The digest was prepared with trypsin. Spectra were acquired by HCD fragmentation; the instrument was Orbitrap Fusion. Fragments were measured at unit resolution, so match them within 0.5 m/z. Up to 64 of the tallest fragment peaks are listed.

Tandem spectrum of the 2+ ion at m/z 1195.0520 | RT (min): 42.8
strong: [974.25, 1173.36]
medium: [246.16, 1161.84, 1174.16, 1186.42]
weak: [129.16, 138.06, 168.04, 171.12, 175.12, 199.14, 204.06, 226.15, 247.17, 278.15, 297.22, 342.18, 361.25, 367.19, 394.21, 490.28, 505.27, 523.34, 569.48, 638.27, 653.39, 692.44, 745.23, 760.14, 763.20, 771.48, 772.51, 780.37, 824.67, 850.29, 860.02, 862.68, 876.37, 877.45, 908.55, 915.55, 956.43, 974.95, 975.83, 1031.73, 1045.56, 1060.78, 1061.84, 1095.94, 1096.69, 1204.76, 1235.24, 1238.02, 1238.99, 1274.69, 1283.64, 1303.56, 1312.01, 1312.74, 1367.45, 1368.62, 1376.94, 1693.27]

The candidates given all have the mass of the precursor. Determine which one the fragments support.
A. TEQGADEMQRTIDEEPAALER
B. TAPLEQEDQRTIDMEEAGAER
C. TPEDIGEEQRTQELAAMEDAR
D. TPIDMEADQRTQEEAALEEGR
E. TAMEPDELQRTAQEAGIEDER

C, that is, TPEDIGEEQRTQELAAMEDAR. Matched b and y fragment ions: 3 for A, 2 for B, 13 for C, 6 for D and 1 for E.

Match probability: 99%
Fragment assignments:
175.12 y1
246.16 y2
361.25 y3
490.28 y4
692.44 y6
763.20 y7
876.37 y8
760.14 y13++
824.67 y14++
974.25 y17++
1031.73 y18++
1095.94 y19++
199.14 b2
745.23 y7-H2O
171.12 a2
1186.42 precursor-H2O++